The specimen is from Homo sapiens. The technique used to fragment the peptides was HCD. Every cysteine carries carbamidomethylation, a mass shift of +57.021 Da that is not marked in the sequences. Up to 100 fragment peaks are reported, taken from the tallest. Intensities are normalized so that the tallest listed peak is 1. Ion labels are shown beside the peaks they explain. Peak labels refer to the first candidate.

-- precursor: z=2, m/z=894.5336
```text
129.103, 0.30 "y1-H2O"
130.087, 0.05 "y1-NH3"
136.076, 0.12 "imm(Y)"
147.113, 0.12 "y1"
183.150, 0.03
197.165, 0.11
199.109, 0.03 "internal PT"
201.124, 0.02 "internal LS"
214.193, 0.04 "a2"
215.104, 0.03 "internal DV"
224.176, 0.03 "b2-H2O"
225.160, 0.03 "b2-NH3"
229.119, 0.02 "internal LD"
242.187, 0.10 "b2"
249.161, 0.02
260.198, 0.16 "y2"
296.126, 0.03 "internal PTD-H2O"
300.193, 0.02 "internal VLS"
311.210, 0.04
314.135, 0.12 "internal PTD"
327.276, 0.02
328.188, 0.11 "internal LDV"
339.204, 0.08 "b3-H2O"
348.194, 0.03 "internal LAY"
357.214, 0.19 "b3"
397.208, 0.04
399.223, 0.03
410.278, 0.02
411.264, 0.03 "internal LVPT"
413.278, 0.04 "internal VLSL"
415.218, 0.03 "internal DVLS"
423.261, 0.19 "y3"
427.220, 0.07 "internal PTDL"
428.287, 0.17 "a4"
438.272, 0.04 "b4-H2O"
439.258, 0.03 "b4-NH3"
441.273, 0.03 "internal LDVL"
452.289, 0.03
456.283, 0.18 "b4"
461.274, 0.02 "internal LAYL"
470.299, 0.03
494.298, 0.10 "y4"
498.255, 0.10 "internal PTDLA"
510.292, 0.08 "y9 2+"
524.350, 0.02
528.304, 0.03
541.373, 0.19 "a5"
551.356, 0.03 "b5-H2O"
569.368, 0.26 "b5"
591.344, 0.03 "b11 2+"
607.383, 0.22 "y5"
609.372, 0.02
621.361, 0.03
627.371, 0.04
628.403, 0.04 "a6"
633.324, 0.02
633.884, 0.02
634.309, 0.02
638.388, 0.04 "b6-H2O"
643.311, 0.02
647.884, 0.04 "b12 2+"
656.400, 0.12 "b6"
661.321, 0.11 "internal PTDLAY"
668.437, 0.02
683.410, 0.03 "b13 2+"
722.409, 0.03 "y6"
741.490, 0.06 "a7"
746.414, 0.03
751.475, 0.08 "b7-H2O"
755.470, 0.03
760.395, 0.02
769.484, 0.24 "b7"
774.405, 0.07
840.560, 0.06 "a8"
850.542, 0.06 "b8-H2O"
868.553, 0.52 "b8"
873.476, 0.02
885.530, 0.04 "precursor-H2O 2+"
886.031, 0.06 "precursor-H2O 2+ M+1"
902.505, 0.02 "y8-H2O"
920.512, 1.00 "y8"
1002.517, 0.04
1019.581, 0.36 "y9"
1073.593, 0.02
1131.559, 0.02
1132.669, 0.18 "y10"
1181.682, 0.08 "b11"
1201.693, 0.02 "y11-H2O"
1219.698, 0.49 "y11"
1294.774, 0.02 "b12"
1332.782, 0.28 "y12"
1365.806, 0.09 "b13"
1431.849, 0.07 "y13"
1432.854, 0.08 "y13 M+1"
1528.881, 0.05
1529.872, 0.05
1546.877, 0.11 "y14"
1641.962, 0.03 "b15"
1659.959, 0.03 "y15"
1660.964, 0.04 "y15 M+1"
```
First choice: KLDVLSLVPTDLAYLK
Estimated confidence: secure, 99%
Runners-up: none found
Molecular formula: C84H142N18O24
Calculated monoisotopic mass: 1787.0444 Da
Precursor mass error: +4.6 ppm
Bonds covered: 14 of 15
Observed mass: 1787.053 Da